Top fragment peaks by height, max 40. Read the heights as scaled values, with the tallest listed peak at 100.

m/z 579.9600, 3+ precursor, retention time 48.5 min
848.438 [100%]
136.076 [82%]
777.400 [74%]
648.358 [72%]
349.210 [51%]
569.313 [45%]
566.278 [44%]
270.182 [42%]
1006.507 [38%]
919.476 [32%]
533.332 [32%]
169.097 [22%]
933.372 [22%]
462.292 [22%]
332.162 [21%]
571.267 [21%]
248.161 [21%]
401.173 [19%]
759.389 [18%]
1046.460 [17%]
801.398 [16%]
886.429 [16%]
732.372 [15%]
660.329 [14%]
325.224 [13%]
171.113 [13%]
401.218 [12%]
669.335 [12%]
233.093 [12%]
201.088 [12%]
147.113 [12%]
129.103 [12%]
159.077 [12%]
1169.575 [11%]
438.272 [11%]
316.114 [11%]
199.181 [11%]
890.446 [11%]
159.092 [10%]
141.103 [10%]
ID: LGVMPAYSAAEDALTTK
Estimated probability: 90%
Calculated mass: 1736.8655 Da
Share of listed intensity explained: 81%
Precursor neutral mass: 1736.858 Da
Order not shown by the fragments: L1-G2, P5-A6
Peak assignments: 848.438 (y8) | 136.076 (imm Y) | 777.400 (y7) | 648.358 (y6) | 349.210 (y3) | 569.313 (b6) | 270.182 (b3) | 1006.507 (y10) | 919.476 (y9) | 533.332 (y5) | 169.097 (int. PA) | 462.292 (y4) | 332.162 (int. PAY) | 248.161 (y2) | 759.389 (y7-H2O) | 801.398 (b8-H2O) | 732.372 (b7) | 660.329 (y13-H2O++) | 171.113 (b2) | 401.218 (b4) | 669.335 (y13++) | 201.088 (int. AE) | 147.113 (y1) | 129.103 (y1-H2O) | 159.077 (int. SA) | 1169.575 (y11) | 316.114 (int. AED) | 890.446 (b9) | 141.103 (int. PA-CO)

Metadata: The analysed material came from Homo sapiens. Fragmentation technique: HCD.